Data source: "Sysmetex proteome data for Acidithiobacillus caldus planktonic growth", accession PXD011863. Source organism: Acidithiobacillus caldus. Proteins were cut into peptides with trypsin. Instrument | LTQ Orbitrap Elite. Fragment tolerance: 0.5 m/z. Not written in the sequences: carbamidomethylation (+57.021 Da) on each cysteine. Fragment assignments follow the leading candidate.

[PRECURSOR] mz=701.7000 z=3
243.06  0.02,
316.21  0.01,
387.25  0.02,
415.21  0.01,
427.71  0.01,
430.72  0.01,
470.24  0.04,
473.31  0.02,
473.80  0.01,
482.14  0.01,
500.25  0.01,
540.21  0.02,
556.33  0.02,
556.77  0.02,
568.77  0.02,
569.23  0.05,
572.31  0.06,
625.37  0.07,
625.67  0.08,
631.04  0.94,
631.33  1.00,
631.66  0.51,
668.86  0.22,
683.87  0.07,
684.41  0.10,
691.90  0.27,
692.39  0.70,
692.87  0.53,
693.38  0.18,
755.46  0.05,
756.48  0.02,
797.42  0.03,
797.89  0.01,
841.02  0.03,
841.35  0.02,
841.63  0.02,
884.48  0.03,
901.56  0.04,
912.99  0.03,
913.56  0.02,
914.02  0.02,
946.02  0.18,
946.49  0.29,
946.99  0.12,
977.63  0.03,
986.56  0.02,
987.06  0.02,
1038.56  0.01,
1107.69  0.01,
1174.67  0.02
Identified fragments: 470.24 -> y4 | 569.23 -> y5 | 755.46 -> y7 | 556.33 -> y10++ | 797.42 -> y14++ | 841.02 -> y15++ | 946.02 -> y17++ | 631.33 -> y17+++ | 756.48 -> y7 iso1
Ranking: {"LVPLSHDDDKEVVSVHSAR": 0.90}
Modifications: none
Formula: C90H147N27O31
Error: +1.2 ppm
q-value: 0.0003
Source protein: Large ribosomal subunit protein bL25 (rplY, A0A1E7YQ68)
Residues: 173-191
Protein's organism: Acidithiobacillus caldus
Measured neutral mass: 2102.078 Da
Residues whose order the peaks leave open: L1-V2, P3-L4, H6-D9, K10-V12, V13-S14, H16-R19